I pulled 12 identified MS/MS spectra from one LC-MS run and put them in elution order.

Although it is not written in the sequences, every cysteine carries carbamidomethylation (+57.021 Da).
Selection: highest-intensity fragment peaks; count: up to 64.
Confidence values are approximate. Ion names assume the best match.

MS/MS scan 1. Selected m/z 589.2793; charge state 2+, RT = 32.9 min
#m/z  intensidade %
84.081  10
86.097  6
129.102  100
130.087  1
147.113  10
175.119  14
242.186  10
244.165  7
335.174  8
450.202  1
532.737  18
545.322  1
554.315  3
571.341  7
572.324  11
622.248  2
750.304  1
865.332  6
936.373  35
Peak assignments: {"147.113": "y1", "335.174": "y3", "450.202": "y4", "622.248": "y6", "750.304": "y7", "865.332": "y8", "936.373": "y9", "532.737": "y10²⁺", "242.186": "b2", "129.102": "y1-H2O", "130.087": "y1-NH3", "84.081": "immonium K-NH3", "86.097": "immonium L/I"}
Putative IDs:
  LKADQGDDGMK: 99%
PTMs: none
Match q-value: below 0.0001
Neutral mass: 1176.544 Da

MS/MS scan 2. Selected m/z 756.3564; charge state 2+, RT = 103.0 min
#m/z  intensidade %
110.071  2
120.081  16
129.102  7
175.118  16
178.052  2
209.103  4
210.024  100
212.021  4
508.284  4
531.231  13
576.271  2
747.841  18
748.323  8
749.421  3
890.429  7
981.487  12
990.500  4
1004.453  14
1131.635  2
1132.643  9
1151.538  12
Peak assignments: {"175.118": "y1", "508.284": "y4", "981.487": "y8", "531.231": "b4", "747.841": "precursor-NH3²⁺"}
Putative IDs:
  RCVDACIEIGYR: 90%
PTMs: only the fixed ones
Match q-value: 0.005
Neutral mass: 1510.698 Da

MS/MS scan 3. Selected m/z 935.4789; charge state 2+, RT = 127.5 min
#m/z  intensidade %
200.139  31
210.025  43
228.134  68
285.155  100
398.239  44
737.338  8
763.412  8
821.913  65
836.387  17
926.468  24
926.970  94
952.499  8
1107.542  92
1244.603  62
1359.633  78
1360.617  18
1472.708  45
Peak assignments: {"836.387": "y7", "1107.542": "y10", "1244.603": "y11", "1359.633": "y12", "1472.708": "y13", "821.913": "y15²⁺", "228.134": "b2", "285.155": "b3", "398.239": "b4", "763.412": "b7", "200.139": "a2", "926.468": "precursor-H2O²⁺", "926.970": "precursor-NH3²⁺"}
Putative IDs:
  NIGIIDHGTIVENTSMR: 99%
PTMs: none
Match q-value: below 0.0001
Neutral mass: 1868.943 Da

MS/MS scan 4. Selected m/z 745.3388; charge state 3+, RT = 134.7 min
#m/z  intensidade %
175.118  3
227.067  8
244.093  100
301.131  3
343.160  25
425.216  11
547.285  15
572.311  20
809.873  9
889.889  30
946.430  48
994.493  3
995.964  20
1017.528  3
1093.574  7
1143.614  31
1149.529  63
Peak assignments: {"175.118": "y1", "425.216": "y3", "1149.529": "y9", "809.873": "y13²⁺", "889.889": "y14²⁺", "946.430": "y15²⁺", "995.964": "y16²⁺", "244.093": "b2", "343.160": "b3", "227.067": "b2-NH3"}
Putative IDs:
  DQVLCFQGHPEFVHDYSR: 90%
PTMs: only the fixed ones
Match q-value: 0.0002
Neutral mass: 2232.995 Da

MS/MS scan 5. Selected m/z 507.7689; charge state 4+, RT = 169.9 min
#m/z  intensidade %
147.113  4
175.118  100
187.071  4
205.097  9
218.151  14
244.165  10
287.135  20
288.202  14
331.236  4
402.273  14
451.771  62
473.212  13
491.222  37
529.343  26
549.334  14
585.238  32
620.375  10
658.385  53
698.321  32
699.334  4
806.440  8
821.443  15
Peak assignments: {"147.113": "y1", "218.151": "y2", "331.236": "y3", "402.273": "y4", "549.334": "y5", "620.375": "y6", "806.440": "y8"}
Putative IDs:
  SGTLPTHQIVGMGEAFAIAK: 90%
PTMs: none
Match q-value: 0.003
Neutral mass: 2027.046 Da
Likely interfering peptide: HEFGNLYEQLLR/3 at m/z 506.93, with y1 175.118, y2 288.202, y4 529.343, b5 585.238, y5 658.385, b6 698.321

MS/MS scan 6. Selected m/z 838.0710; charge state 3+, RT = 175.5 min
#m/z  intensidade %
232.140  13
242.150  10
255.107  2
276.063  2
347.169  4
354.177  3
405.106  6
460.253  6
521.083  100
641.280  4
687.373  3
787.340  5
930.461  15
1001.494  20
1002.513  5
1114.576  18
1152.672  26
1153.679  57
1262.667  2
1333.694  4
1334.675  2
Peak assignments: {"232.140": "y2", "347.169": "y3", "460.253": "y4", "687.373": "y6", "930.461": "y8", "1001.494": "y9", "1114.576": "y10", "787.340": "b7", "255.107": "b3-H2O", "354.177": "b4-H2O"}
Putative IDs:
  NGTVNWDPADQTVLANEQVIDGR: 90%
PTMs: none
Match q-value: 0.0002
Neutral mass: 2511.191 Da

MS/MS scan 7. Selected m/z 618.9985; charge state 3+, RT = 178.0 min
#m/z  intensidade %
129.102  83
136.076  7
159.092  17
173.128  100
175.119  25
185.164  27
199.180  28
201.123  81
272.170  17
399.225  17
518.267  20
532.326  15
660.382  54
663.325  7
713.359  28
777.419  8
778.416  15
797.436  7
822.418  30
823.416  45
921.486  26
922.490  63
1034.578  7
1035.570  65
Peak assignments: {"175.119": "y1", "272.170": "y2", "532.326": "y4", "660.382": "y5", "797.436": "y6", "399.225": "y6²⁺", "713.359": "y11²⁺", "777.419": "y12²⁺", "159.092": "immonium W"}
Putative IDs:
  STLKLEEAWHQFIPR: 99%
PTMs: none
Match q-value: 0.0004
Neutral mass: 1853.974 Da

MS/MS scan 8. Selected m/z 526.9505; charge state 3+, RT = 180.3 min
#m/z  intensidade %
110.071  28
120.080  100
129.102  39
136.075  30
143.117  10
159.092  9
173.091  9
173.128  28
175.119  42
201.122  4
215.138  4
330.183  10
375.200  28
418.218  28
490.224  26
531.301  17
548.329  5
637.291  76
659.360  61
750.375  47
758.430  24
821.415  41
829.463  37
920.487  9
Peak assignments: {"175.119": "y1", "375.200": "y3", "490.224": "y4", "637.291": "y5", "750.375": "y6", "821.415": "y7", "920.487": "y8", "418.218": "b3", "531.301": "b4", "659.360": "b5", "330.183": "b5²⁺", "758.430": "b6", "829.463": "b7", "120.080": "immonium F"}
Putative IDs:
  RFNLQVALFDAER: 99%
PTMs: none
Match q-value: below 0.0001
Neutral mass: 1577.830 Da

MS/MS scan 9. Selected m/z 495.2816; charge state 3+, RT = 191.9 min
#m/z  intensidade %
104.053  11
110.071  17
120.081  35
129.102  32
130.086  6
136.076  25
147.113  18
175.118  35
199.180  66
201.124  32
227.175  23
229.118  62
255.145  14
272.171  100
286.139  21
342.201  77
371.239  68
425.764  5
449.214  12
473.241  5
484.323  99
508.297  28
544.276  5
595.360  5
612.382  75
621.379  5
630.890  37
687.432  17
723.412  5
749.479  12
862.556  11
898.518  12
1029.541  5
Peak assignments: {"175.118": "y1", "272.171": "y2", "371.239": "y3", "484.323": "y4", "612.382": "y5", "898.518": "y8", "1029.541": "y9", "229.118": "b2", "342.201": "b3", "255.145": "y2-NH3", "595.360": "y5-NH3", "723.412": "y6-NH3", "201.124": "a2", "199.180": "LI-CO internal", "227.175": "LI internal", "473.241": "DLIM internal", "104.053": "immonium M"}
Putative IDs:
  IDLIMASQQLVPR: 99%
PTMs: none
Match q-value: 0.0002
Neutral mass: 1482.823 Da

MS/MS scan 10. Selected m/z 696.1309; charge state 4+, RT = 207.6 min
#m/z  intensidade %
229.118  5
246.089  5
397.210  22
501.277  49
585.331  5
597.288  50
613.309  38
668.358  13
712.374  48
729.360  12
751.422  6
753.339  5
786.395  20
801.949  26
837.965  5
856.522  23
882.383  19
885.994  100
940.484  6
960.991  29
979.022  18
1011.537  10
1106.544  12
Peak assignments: {"856.522": "y8", "751.422": "y14²⁺", "801.949": "y15²⁺", "885.994": "y17²⁺", "979.022": "y19²⁺", "613.309": "b6", "712.374": "b7", "940.484": "b9", "229.118": "LD internal", "397.210": "LDAP internal"}
Putative IDs:
  HGIGTFVLDAPATGGFRIDPATVVTLR: 90%
PTMs: none
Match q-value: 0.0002
Neutral mass: 2780.494 Da

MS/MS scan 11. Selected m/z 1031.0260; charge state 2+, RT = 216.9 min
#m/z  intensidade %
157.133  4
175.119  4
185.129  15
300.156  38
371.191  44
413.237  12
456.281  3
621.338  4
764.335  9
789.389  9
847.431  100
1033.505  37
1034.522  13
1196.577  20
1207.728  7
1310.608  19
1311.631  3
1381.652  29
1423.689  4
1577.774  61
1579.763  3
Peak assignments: {"621.338": "y6", "847.431": "y8", "1033.505": "y9", "1196.577": "y10", "1310.608": "y11", "1381.652": "y12", "1577.774": "y14", "789.389": "y14²⁺", "185.129": "b2", "413.237": "b4", "1423.689": "b13-NH3", "157.133": "a2", "300.156": "ALD internal", "371.191": "ALDA internal"}
Putative IDs:
  LALDAPVANYWPEFAQAGK: 98%
PTMs: none
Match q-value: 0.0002
Neutral mass: 2060.037 Da

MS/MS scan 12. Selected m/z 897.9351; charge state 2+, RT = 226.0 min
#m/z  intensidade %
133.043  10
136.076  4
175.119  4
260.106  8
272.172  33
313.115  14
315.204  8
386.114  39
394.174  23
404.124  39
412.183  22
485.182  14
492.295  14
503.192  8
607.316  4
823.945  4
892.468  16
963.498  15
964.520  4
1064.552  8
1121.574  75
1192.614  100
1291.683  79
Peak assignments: {"175.119": "y1", "492.295": "y4", "607.316": "y5", "892.468": "y7", "963.498": "y8", "1064.552": "y9", "1121.574": "y10", "1192.614": "y11", "1291.683": "y12", "404.124": "b3", "503.192": "b4", "386.114": "b3-H2O", "485.182": "b4-H2O", "260.106": "CV internal", "133.043": "immonium C(cam)"}
Putative IDs:
  ENCVVAGTAWVDAVFR isolated at M+1: 90%
PTMs: only the fixed ones
Neutral mass: 1793.856 Da (M+1 peak)

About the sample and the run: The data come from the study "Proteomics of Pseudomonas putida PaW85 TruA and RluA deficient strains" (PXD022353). Sample source (organism): Pseudomonas putida KT2440. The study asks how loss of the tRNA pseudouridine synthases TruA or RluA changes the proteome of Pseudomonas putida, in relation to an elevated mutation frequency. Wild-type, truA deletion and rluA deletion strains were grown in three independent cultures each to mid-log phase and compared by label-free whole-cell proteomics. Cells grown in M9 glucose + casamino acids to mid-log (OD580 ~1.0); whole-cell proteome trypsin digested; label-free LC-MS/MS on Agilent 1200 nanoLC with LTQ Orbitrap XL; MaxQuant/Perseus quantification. Sample conditions: strain: PaW85 (KT2440 isogenic); material: whole cells; genotype: wild type; medium: M9 glucose + casamino acids; time: mid-log phase. The protein sample was treated with trypsin for digestion. MS used: LTQ Orbitrap XL.